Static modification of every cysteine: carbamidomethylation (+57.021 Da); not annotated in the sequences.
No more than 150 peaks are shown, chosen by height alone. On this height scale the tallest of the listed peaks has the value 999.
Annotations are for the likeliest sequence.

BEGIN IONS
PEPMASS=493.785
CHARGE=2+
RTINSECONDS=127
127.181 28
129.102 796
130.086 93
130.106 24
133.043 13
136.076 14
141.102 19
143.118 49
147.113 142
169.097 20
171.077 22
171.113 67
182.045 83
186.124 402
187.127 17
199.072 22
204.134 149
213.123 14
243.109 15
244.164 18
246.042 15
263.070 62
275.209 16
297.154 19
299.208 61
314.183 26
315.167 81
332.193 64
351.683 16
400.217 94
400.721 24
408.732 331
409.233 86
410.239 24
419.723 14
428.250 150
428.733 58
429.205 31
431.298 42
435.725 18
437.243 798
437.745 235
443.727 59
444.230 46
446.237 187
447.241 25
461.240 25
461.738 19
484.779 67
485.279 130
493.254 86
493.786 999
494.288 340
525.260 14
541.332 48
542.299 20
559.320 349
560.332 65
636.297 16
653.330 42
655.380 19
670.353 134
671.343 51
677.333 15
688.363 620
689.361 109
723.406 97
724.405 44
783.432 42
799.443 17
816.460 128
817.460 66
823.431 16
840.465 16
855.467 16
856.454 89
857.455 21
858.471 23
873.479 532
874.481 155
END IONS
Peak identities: 147.113 y1 +K, 204.134 y2 +G, 332.193 y3 +Q, 446.237 y4 +N, 559.320 y5 +L, 688.363 y6 +E, 816.460 y7 +K, 408.732 y7^2, 873.479 y8 +G, 437.243 y8^2, 171.113 b2 +IG, 299.208 b3 +K, 428.250 b4 +E, 541.332 b5 +L, 655.380 b6 +N, 783.432 b7 +Q, 840.465 b8 +G, 129.102 y1-18, 130.086 y1-17, 186.124 y2-18, 314.183 y3-18, 315.167 y3-17, 429.205 y4-17, 670.353 y6-18, 400.217 y7-17^2, 855.467 y8-18, 856.454 y8-17, 428.733 y8-17^2, 823.431 b8-17, 143.118 a2, 484.779 parent-18^2, 493.786 parent^2, 243.109 internal-NQ, 130.106 y1-18 iso1, 187.127 y2-18 iso1, 400.721 y7-17^2 iso1, 409.233 y7^2 iso1, 437.745 y8^2 iso1, 447.241 y4 iso1, 494.288 parent^2 iso1, 689.361 y6 iso1, 817.460 y7 iso1, 857.455 y8-17 iso1, 874.481 y8 iso1
Proposed sequence: IGKELNQGK, firm
Formula: C42H75N13O14 | Bond coverage: 8 of 8 | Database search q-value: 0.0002 | Precursor neutral mass: 985.555 Da

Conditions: For digestion, trypsin was used. Tandem mass spectra were obtained by HCD.